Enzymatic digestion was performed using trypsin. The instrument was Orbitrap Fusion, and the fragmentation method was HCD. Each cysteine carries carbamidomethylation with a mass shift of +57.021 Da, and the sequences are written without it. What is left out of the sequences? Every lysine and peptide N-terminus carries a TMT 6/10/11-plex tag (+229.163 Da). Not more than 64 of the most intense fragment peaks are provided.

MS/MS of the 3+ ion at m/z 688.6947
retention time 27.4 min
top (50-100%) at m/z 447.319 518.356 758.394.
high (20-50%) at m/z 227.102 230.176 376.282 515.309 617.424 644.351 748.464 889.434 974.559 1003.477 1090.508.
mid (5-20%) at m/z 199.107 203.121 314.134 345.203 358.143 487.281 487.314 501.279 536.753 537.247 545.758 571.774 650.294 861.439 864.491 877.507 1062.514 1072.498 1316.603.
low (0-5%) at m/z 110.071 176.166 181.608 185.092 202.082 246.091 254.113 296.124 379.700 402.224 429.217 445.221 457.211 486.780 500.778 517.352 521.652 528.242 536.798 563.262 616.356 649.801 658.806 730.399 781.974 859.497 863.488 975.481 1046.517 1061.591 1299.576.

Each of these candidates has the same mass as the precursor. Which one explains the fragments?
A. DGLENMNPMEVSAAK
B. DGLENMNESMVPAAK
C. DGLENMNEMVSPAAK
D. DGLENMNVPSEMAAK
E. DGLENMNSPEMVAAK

E. Count of matched b and y ions: 11 for A, 11 for B, 11 for C, 11 for D and 17 for E.

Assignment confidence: firm
Peak identities: 518.356 is y3; 447.319 is y2; 758.394 is b5; 376.282 is y1; 617.424 is y4; 227.102 is internal PE; 1003.477 is b7; 1090.508 is b8; 889.434 is b6; 644.351 is b4; 748.464 is y5; 974.559 is y7; 515.309 is b3; 358.143 is internal PEM; 1072.498 is b8-18; 199.107 is internal PE-28; 1316.603 is b10; 1062.514 is a8; 861.439 is a6; 877.507 is y6; 314.134 is internal SPE; 345.203 is b1; 487.314 is a3; 402.224 is b2; 975.481 is a7; 202.082 is internal NS; 185.092 is internal SP; 1299.576 is b10-17; 730.399 is a5; 296.124 is internal SPE-18; 616.356 is a4; 457.211 is internal PEMV; 246.091 is internal NM; 1061.591 is y8; 859.497 is y6-18